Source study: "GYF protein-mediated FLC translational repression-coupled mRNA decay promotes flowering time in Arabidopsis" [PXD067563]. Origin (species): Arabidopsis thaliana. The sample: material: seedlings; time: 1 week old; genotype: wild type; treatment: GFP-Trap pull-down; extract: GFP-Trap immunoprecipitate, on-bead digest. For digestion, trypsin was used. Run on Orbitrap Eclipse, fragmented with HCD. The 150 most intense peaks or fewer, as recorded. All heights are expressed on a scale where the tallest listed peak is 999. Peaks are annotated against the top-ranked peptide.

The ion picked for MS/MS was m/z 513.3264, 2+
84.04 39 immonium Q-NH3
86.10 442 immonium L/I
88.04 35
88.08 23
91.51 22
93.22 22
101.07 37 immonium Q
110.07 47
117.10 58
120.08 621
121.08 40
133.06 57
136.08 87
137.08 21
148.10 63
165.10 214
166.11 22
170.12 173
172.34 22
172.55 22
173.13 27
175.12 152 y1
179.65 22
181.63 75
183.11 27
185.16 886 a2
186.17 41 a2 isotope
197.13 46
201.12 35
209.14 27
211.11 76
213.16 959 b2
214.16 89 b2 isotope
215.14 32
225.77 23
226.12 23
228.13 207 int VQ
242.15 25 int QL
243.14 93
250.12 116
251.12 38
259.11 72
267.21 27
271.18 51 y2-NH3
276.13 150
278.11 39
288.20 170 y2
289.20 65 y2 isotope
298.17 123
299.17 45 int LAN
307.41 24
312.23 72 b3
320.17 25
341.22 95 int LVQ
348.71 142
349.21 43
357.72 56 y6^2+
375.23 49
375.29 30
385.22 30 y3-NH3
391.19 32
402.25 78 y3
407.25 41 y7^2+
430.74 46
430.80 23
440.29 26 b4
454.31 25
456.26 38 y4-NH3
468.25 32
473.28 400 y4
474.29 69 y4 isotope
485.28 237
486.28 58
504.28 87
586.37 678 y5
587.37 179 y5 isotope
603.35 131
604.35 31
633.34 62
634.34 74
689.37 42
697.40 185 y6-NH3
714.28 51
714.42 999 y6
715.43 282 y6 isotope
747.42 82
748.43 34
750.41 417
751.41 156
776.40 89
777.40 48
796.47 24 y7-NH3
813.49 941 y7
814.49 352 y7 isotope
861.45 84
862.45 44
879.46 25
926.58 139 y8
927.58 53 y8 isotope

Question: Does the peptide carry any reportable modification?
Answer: Modifications to report: none.

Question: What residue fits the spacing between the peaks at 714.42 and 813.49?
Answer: The peaks are 99.07 apart, matching valine (V) with residue mass 99.07.

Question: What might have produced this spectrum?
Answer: VLVQLANLR (99%)

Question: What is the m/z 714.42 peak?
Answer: The peak at m/z 714.42 is assigned to y6, which represents the last 6 residues (QLANLR), charge 1+.